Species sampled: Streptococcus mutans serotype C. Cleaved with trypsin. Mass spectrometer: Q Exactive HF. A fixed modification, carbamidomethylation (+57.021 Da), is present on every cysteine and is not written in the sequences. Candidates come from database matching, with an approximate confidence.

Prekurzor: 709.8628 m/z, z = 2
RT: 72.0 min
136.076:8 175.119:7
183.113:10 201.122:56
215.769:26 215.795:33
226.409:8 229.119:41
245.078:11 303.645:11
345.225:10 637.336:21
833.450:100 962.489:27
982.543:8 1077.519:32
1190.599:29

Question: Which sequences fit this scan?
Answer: {"EVLDEPVYELGR": "99%"}

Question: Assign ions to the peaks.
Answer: 136.076: imm. Y; 175.119: y1; 201.122: a2; 229.119: b2; 245.078: int DE; 345.225: y3; 637.336: y5; 833.450: y7; 962.489: y8; 1077.519: y9; 1190.599: y10

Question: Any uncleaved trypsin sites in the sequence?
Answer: No.

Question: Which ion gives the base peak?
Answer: m/z 833.450 = y7; the last 7 residues (PVYELGR), charge 1+.